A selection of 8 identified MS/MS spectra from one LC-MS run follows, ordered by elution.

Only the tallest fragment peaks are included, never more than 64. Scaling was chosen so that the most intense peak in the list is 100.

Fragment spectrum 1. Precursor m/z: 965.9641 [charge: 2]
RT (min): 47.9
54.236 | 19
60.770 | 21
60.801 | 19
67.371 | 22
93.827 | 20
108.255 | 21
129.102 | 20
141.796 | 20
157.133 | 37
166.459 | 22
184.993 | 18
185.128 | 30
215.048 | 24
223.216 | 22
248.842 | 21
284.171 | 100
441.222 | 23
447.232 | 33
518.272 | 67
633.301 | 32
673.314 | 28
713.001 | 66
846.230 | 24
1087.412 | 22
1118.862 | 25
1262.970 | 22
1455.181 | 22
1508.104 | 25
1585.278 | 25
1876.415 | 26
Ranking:
1) AIGSGSEAAQQGLQDAYHK	very likely
Theoretical neutral mass: 1929.9181 Da
Species: Cryptococcus neoformans
Peak annotations: 129.102 is y1-H2O; 157.133 is a2; 185.128 is b2; 284.171 is y2; 447.232 is y3; 518.272 is y4; 633.301 is y5; 673.314 is b8

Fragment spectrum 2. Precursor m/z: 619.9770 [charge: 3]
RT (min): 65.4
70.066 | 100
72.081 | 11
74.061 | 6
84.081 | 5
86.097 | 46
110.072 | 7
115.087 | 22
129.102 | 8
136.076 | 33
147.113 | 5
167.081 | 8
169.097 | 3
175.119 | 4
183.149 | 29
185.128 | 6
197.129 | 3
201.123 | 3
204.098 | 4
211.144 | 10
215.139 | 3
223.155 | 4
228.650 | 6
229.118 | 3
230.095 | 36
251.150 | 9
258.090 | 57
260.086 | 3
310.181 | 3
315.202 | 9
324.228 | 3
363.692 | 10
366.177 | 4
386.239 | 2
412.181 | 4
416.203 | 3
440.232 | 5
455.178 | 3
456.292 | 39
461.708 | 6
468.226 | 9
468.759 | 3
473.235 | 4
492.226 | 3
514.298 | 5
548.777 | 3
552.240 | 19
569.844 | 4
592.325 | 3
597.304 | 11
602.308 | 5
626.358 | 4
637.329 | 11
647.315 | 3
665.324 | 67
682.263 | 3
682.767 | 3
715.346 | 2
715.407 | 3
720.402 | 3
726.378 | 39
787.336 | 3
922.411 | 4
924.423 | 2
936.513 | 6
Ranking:
1) HIDEGIPC[Carbamidomethyl]PLPDQAPAK	near certain
Theoretical neutral mass: 1856.9091 Da
Species: Cryptococcus neoformans
Peak annotations: 70.066 is imm. P; 74.061 is y1++; 84.081 is imm. K-NH3; 86.097 is imm. L/I; 110.072 is imm. H; 129.102 is y1-H2O; 147.113 is y1; 169.097 is internal-AP; 183.149 is internal-IP-CO; 201.123 is y2-NH3; 211.144 is internal-IP; 223.155 is a2; 229.118 is internal-ID; 230.095 is internal-PC[Carbamidomethyl]-CO; 251.150 is b2; 258.090 is internal-PC[Carbamidomethyl]; 315.202 is y3; 363.692 is y7++; 366.177 is b3; 386.239 is y4; 412.181 is internal-PDQA; 461.708 is b8++; 468.226 is internal-IPC[Carbamidomethyl]P; 468.759 is y9++; 514.298 is y5; 548.777 is y10++; 552.240 is b5; 597.304 is y11++; 637.329 is a6; 647.315 is b6-H2O; 665.324 is b6; 726.378 is y7; 922.411 is b8; 936.513 is y9

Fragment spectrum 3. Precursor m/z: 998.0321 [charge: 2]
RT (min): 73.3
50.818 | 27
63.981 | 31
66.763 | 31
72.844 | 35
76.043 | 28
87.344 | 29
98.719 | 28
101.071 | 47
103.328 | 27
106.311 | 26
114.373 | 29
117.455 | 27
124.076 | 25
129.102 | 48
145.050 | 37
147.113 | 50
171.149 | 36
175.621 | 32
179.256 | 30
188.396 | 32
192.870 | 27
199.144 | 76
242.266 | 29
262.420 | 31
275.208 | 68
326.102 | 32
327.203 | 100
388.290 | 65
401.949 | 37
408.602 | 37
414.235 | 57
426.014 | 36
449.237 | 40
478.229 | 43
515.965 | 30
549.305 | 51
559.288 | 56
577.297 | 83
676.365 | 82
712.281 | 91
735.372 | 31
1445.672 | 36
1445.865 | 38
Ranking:
1) VVQSYVFLGADAGGNEIKK	very likely
Theoretical neutral mass: 1994.0473 Da
Species: Cryptococcus neoformans
Peak annotations: 101.071 is imm. Q; 129.102 is y1-H2O; 147.113 is y1; 171.149 is a2; 199.144 is b2; 275.208 is y2; 327.203 is b3; 388.290 is y3; 414.235 is b4; 478.229 is internal-VQSY; 549.305 is a5; 559.288 is b5-H2O; 577.297 is b5; 676.365 is b6

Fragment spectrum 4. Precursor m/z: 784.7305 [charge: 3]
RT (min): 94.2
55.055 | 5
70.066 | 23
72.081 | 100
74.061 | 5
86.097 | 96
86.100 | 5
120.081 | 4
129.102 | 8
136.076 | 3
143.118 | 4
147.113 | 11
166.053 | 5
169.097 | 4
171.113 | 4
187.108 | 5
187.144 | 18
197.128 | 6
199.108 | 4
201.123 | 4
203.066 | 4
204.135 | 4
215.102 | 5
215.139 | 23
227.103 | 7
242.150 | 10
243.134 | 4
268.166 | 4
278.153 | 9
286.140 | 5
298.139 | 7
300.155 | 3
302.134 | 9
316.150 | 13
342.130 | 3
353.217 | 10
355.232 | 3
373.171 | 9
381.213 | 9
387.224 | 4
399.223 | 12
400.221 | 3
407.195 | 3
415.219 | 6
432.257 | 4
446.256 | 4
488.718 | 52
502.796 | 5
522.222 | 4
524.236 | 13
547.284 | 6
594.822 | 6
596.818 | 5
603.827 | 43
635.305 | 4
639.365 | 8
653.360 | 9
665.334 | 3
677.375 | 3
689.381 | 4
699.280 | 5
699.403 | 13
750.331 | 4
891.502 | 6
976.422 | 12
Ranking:
1) LTANQHLILSDVAPEDLDEMK	near certain
Theoretical neutral mass: 2351.1679 Da
Species: Cryptococcus neoformans
Peak annotations: 70.066 is imm. P; 72.081 is imm. V; 74.061 is y1++; 86.097 is imm. L/I; 129.102 is y1-H2O; 143.118 is internal-VA-CO; 147.113 is y1; 169.097 is internal-AP; 171.113 is internal-VA; 187.108 is internal-DV-CO; 187.144 is a2; 197.128 is b2-H2O; 199.108 is internal-PE-CO; 201.123 is internal-LS; 203.066 is internal-SD; 215.102 is internal-DV; 215.139 is b2; 227.103 is internal-PE; 268.166 is b3-H2O; 278.153 is y2; 286.140 is internal-DVA; 298.139 is internal-APE; 302.134 is internal-SDV; 316.150 is internal-LSD; 342.130 is internal-PED; 373.171 is internal-SDVA; 400.221 is b4; 407.195 is y3; 415.219 is internal-LSDV; 446.256 is b8++; 488.718 is y8++; 502.796 is b9++; 522.222 is y4; 524.236 is y9++; 594.822 is b11-H2O++; 603.827 is b11++; 635.305 is y5; 653.360 is b12++; 665.334 is b6; 699.280 is internal-PEDLDE; 750.331 is y6; 891.502 is b8; 976.422 is y8

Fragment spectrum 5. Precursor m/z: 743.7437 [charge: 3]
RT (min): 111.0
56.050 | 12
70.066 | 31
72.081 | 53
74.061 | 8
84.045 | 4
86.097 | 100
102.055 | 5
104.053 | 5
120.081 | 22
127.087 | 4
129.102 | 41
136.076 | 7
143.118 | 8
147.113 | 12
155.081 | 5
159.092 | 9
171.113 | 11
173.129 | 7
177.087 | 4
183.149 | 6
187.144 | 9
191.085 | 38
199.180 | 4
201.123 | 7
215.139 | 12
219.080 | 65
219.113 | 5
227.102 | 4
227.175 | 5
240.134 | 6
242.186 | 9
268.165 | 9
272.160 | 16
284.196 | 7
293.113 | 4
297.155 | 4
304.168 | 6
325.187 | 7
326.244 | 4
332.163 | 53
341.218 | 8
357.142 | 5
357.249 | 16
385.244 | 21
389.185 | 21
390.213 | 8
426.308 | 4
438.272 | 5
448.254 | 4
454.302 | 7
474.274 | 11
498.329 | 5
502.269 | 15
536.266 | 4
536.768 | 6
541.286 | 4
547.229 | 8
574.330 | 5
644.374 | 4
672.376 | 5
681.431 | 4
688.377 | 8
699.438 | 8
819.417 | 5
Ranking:
1) M[Oxidation]ALGLGIIKPEATVMAVQGWK	very likely
Theoretical neutral mass: 2228.2061 Da
Species: Cryptococcus neoformans
Peak annotations: 70.066 is imm. P; 72.081 is imm. V; 74.061 is y1++; 84.045 is imm. E-H2O; 86.097 is imm. L/I; 102.055 is imm. E; 104.053 is imm. M; 129.102 is y1-H2O; 143.118 is internal-LG-CO; 147.113 is y1; 155.081 is b2-CH4SO; 159.092 is imm. W; 171.113 is internal-LG; 173.129 is internal-TV-CO; 191.085 is a2; 199.180 is internal-II-CO; 201.123 is internal-TV; 219.080 is b2; 227.102 is internal-PE; 227.175 is internal-II; 242.186 is internal-IK; 268.165 is b3-CH4SO; 272.160 is internal-ATV; 284.196 is internal-LGL; 304.168 is a3; 325.187 is b4-CH4SO; 332.163 is b3; 341.218 is internal-LGLG; 389.185 is b4; 390.213 is y3; 438.272 is b5-CH4SO; 474.274 is a5; 502.269 is b5; 672.376 is b7; 688.377 is y6; 819.417 is y7

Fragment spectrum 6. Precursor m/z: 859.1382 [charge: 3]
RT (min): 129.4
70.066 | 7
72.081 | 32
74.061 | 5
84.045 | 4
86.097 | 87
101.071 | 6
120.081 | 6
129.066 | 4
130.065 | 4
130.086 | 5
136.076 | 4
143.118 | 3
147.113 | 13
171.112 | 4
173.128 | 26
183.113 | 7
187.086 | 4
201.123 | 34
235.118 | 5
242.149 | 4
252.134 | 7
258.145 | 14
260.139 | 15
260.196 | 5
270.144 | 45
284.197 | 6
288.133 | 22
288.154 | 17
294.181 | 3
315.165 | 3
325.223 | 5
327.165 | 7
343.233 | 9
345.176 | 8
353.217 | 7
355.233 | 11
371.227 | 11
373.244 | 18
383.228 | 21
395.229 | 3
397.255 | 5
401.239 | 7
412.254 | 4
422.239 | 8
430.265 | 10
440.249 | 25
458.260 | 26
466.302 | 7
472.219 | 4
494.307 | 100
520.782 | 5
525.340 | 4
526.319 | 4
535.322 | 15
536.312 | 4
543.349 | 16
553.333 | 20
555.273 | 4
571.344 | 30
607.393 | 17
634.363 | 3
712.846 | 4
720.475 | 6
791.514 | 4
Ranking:
1) LSSLGLPTNLESESDLQALIPHIK	near certain
Theoretical neutral mass: 2574.3905 Da
Species: Cryptococcus neoformans
Peak annotations: 70.066 is imm. P; 74.061 is y1++; 84.045 is imm. E-H2O; 86.097 is imm. L/I; 101.071 is imm. Q; 130.086 is y1-NH3; 143.118 is internal-LG-CO; 147.113 is y1; 171.112 is internal-LG; 173.128 is a2; 183.113 is b2-H2O; 201.123 is b2; 235.118 is internal-PH; 242.149 is internal-LQ; 258.145 is internal-SLG; 260.196 is y2; 270.144 is b3-H2O; 284.197 is internal-LGL; 288.154 is b3; 345.176 is internal-SSLG; 371.227 is internal-SLGL; 373.244 is a4; 383.228 is b4-H2O; 397.255 is y3; 401.239 is b4; 430.265 is a5; 440.249 is b5-H2O; 458.260 is b5; 494.307 is y4; 543.349 is a6; 553.333 is b6-H2O; 555.273 is internal-PTNLE; 571.344 is b6; 607.393 is y5; 720.475 is y6; 791.514 is y7

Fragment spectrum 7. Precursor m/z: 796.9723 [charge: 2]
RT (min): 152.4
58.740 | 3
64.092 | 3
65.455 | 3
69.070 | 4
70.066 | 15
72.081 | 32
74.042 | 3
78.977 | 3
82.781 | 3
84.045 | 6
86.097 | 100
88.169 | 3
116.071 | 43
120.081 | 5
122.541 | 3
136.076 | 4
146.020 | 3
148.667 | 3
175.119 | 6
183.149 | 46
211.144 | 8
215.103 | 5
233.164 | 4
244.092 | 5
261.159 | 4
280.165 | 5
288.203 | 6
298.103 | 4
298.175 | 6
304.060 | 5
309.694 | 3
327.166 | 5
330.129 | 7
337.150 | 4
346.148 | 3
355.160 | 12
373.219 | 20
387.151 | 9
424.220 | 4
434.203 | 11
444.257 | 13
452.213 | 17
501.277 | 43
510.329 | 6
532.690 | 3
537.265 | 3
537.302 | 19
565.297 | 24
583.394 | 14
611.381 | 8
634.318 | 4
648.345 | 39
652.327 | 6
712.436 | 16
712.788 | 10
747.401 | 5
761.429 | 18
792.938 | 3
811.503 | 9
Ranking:
1) LNGSPISLVEPVVLR	very likely
Theoretical neutral mass: 1591.9297 Da
Species: Cryptococcus neoformans
Peak annotations: 70.066 is imm. P; 72.081 is imm. V; 84.045 is imm. E-H2O; 86.097 is imm. L/I; 175.119 is y1; 280.165 is internal-SPI-H2O; 288.203 is y2; 298.175 is internal-SPI; 355.160 is b4-NH3; 452.213 is b5-NH3; 510.329 is internal-PISLV; 565.297 is b6-NH3; 583.394 is y5; 611.381 is y11++; 652.327 is b7-NH3; 712.436 is y6; 811.503 is y7

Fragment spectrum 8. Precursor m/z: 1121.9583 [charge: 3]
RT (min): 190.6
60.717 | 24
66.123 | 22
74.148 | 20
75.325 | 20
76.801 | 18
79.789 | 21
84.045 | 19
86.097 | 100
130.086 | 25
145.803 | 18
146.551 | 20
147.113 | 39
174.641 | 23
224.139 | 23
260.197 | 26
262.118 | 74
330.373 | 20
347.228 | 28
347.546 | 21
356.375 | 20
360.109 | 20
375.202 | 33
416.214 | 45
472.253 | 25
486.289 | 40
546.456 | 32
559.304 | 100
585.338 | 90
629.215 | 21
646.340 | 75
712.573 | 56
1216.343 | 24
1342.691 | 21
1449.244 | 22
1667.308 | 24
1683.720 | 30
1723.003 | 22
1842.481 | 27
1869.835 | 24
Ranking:
1) FNIPIPQPSITPLSTLLATLSNQTGLSPDSLK	very likely
Theoretical neutral mass: 3362.8337 Da
Species: Cryptococcus neoformans
Peak annotations: 84.045 is imm. Q-NH3; 86.097 is imm. L/I; 130.086 is y1-NH3; 147.113 is y1; 260.197 is y2; 262.118 is b2; 347.228 is y3; 375.202 is b3; 416.214 is internal-TLSN; 472.253 is b4; 559.304 is y5; 585.338 is b5; 646.340 is y6; 1342.691 is y13-NH3

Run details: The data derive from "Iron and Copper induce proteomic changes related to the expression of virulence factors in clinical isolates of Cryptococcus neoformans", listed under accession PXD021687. The biological source of the sample is Cryptococcus neoformans VNI. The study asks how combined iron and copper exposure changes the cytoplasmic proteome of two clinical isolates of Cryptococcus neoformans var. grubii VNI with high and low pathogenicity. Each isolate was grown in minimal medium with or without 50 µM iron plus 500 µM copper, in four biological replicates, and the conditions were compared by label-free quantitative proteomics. The sample: strain: clinical isolate 2807 (VNI); material: cytoplasmic protein extract of yeast cells; medium: minimal medium. The protease used was trypsin. Acquisition was done on Q Exactive HF.